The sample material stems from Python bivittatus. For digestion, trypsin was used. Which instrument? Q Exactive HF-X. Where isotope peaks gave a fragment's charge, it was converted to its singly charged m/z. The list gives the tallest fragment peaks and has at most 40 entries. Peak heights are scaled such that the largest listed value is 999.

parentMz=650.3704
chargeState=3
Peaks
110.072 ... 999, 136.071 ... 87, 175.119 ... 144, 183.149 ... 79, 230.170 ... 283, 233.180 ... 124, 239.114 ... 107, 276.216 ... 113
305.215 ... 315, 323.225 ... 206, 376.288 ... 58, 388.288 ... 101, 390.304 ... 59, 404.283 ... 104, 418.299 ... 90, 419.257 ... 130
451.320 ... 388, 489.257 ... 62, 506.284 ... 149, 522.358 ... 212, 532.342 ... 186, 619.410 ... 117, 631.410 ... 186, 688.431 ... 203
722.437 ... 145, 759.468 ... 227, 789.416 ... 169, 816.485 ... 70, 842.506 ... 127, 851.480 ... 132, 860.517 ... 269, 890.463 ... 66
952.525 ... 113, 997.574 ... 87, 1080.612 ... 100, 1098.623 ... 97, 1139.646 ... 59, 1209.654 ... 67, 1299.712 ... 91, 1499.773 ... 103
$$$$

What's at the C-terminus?
K (lysine).

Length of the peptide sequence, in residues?
Its length is 13 residues.

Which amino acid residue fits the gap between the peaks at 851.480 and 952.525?
Peak-to-peak difference 101.045; matches threonine (T), residue mass 101.048.

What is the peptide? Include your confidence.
{"(tmtpro)-NLVGATHTEAEAK(tmtpro)": "confident, 99%"}

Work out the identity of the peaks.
{"451.320": "y1+", "522.358": "y2+", "722.437": "y4+", "851.480": "y5+", "952.525": "y6+", "419.257": "b1+", "532.342": "b2+", "631.410": "b3+", "688.431": "b4+", "759.468": "b5+", "860.517": "b6+", "997.574": "b7+", "1098.623": "b8+", "842.506": "b6-H2O+", "1080.612": "b8-H2O+", "1209.654": "b9-H2O+", "239.114": "int(TH)", "110.072": "imm H", "305.215": "tag ion"}

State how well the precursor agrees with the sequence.
The calculated value is m/z 650.3698, and the resulting error is +1.0 ppm.

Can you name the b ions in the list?
b1, b2, b3, b4, b5, b6, b7 and b8.

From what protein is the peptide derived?
Cytochrome c1, heme protein, mitochondrial (LOC103063702, A0A9F5JCQ7), residues 200 to 212.